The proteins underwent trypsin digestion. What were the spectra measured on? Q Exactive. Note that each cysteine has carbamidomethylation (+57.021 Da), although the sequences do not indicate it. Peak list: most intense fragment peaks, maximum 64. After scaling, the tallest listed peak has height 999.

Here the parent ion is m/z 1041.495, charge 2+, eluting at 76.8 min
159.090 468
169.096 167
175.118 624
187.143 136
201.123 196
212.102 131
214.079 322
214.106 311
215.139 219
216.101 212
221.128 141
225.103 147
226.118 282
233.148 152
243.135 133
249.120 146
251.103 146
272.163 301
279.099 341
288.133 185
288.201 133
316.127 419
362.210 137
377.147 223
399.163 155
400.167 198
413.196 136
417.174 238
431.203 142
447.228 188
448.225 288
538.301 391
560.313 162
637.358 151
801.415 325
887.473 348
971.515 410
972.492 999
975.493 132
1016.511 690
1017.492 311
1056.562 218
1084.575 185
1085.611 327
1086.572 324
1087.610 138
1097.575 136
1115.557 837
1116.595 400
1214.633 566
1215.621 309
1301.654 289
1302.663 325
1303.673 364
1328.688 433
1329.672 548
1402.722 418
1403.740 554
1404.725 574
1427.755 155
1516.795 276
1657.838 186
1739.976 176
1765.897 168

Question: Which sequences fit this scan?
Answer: YDFGGDVNVVESYVSYLR
Chance of being right: 0.99

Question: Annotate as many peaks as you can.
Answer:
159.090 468 ?
169.096 167 ?
175.118 624 y1
187.143 136 ?
201.123 196 ?
212.102 131 ?
214.079 322 ?
214.106 311 ?
215.139 219 ?
216.101 212 ?
221.128 141 ?
225.103 147 ?
226.118 282 ?
233.148 152 ?
243.135 133 ?
249.120 146 ?
251.103 146 a2
272.163 301 ?
279.099 341 b2
288.133 185 ?
288.201 133 y2
316.127 419 ?
362.210 137 ?
377.147 223 int. DFGG
399.163 155 ?
400.167 198 ?
413.196 136 ?
417.174 238 ?
431.203 142 ?
447.228 188 ?
448.225 288 ?
538.301 391 y4
560.313 162 ?
637.358 151 y5
801.415 325 ?
887.473 348 y7
971.515 410 ?
972.492 999 ?
975.493 132 ?
1016.511 690 y8
1017.492 311 ?
1056.562 218 ?
1084.575 185 ?
1085.611 327 ?
1086.572 324 ?
1087.610 138 ?
1097.575 136 y9-H2O
1115.557 837 y9
1116.595 400 ?
1214.633 566 y10
1215.621 309 ?
1301.654 289 ?
1302.663 325 ?
1303.673 364 ?
1328.688 433 y11
1329.672 548 ?
1402.722 418 ?
1403.740 554 ?
1404.725 574 ?
1427.755 155 y12
1516.795 276 ?
1657.838 186 ?
1739.976 176 ?
1765.897 168 ?

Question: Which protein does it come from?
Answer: PhoP family transcriptional regulator (phoP, A0A655JDP8), residues 205 to 222; it is shared, with other genes numbering 2.

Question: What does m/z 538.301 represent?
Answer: The peak at m/z 538.301 is the ion y4, which here means the last 4 residues (SYLR), charge 1+.

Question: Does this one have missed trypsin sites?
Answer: Zero.